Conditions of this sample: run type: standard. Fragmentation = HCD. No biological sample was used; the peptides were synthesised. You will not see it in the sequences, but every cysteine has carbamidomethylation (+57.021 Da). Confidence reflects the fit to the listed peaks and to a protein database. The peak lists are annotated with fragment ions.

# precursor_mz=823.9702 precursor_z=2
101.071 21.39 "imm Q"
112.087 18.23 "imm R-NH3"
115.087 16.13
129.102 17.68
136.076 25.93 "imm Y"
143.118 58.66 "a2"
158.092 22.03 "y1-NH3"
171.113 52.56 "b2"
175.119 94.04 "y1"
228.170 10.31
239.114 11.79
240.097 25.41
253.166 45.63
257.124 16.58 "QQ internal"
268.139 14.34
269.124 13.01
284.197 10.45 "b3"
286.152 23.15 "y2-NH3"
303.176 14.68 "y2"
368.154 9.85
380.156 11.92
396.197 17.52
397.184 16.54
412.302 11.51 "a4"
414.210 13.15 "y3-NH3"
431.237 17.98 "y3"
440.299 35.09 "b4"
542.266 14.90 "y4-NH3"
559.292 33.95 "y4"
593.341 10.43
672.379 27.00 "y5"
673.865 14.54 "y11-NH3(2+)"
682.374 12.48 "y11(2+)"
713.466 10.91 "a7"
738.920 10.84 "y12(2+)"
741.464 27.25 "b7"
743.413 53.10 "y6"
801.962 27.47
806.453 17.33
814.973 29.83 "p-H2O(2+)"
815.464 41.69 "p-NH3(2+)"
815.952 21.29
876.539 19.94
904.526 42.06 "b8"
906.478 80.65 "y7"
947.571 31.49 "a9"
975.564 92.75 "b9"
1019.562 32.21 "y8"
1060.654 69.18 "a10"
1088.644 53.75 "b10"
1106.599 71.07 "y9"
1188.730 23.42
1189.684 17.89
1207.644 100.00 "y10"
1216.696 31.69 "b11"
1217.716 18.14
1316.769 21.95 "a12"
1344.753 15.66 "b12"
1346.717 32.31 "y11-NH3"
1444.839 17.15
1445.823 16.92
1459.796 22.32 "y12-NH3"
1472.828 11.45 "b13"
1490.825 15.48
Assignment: AVLRTSLYAIQQQR
Chance of being right: 99%
Modifications: none; Error: -0.3 ppm; Explained intensity: 77%; Bond coverage: 12 of 13; Precursor neutral mass: 1645.926 Da; Residues whose order the peaks leave open: A1-V2